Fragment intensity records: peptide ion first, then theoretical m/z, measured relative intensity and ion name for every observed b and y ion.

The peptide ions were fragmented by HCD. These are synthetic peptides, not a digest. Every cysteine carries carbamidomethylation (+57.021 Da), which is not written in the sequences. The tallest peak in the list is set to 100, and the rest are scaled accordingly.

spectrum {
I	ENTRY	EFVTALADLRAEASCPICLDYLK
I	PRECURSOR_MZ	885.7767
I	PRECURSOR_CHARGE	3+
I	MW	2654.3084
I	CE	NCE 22
mz	RA	assignment
277.118	64.1	b2
376.187	29.3	b3
511.273	28.6	y8^2+
548.271	37.8	b5
591.288	24.2	y9^2+
848.413	31.6	y14^2+
904.955	28.0	y15^2+
962.469	45.0	y16^2+
997.987	100.0	y17^2+
1021.539	78.6	y8
1054.529	93.3	y18^2+
1090.048	62.6	y19^2+
1140.572	94.2	y20^2+
1190.106	51.5	y21^2+
}

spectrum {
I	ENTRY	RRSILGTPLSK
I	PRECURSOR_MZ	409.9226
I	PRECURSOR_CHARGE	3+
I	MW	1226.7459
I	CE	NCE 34
mz	RA	assignment
147.113	28.3	y1
157.108	1.9	b2^2+
200.624	2.2	b3^2+
234.145	27.4	y2
313.708	2.7	b5^2+
342.219	7.4	b6^2+
392.743	100.0	b7^2+
441.269	18.8	b8^2+
444.282	6.7	y4
497.811	38.0	b9^2+
513.326	2.0	b4
541.327	10.6	b10^2+
602.351	3.0	y6
}

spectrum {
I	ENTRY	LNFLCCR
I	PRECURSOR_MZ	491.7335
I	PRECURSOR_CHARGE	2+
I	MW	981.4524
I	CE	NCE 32
mz	RA	assignment
175.119	15.3	y1
228.134	59.9	b2
304.636	1.6	y4^2+
335.150	10.3	y2
375.203	13.6	b3
378.170	2.5	y5^2+
495.180	86.4	y3
608.264	61.2	y4
755.333	100.0	y5
869.376	45.7	y6
}

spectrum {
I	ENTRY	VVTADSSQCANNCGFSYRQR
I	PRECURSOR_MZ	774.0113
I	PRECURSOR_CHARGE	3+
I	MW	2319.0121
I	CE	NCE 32
mz	RA	assignment
175.119	9.3	y1
199.144	26.5	b2
300.192	6.1	b3
303.178	2.0	y2
594.272	2.1	y9^2+
651.294	6.1	y10^2+
686.812	7.6	y11^2+
766.828	17.0	y12^2+
830.857	10.5	y13^2+
874.373	16.3	y14^2+
917.889	50.3	y15^2+
975.403	43.3	y16^2+
1010.921	28.8	y17^2+
1061.445	100.0	y18^2+
1110.979	5.9	y19^2+
}

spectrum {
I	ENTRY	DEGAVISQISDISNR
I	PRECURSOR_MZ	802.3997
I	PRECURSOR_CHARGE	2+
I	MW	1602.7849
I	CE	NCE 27
mz	RA	assignment
175.119	4.9	y1
245.077	8.3	b2
289.162	5.3	y2
302.098	34.3	b3
373.135	71.5	b4
376.194	22.7	y3
472.204	50.3	b5
489.278	12.4	y4
510.259	1.3	y9^2+
585.288	16.4	b6
604.305	11.1	y5
616.336	2.8	y11^2+
672.320	5.3	b7
680.365	1.2	y13^2+
691.337	43.7	y6
744.886	1.2	y14^2+
800.378	6.3	b8
804.421	30.4	y7
913.463	5.7	b9
932.480	20.5	y8
1019.512	100.0	y9
1132.596	74.2	y10
1228.606	1.4	b12
1231.664	21.5	y11
1302.701	1.5	y12
1359.723	3.0	y13
}

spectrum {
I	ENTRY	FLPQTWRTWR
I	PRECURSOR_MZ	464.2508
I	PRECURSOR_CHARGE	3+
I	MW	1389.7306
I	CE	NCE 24
mz	RA	assignment
175.119	0.5	y1
261.160	5.2	b2
402.717	0.3	y5^2+
453.241	1.5	y6^2+
462.246	0.1	y3
517.270	1.0	y7^2+
565.796	100.0	y8^2+
622.338	2.2	y9^2+
}

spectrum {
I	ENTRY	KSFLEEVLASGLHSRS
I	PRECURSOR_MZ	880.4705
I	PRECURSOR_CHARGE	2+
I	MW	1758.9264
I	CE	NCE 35
mz	RA	assignment
106.050	1.5	y1
216.134	13.0	b2
262.151	6.4	y2
349.183	16.4	y3
363.203	11.8	b3
464.254	2.0	y9^2+
476.287	14.0	b4
486.242	19.3	y4
578.309	2.3	y11^2+
581.311	1.8	b11^2+
599.326	6.5	y5
605.329	10.8	b5
642.831	1.8	y12^2+
656.347	27.2	y6
699.373	2.1	y13^2+
706.383	4.9	b13^2+
734.372	15.5	b6
743.379	53.6	y7
772.907	3.8	y14^2+
814.417	82.2	y8
816.423	2.8	y15^2+
827.949	5.4	b15^2+
833.440	15.1	b7
927.501	100.0	y9
946.524	7.7	b8
1017.562	4.3	b9
1026.569	50.1	y10
1155.612	56.8	y11
1284.654	48.1	y12
1397.738	15.5	y13
1544.807	2.9	y14
}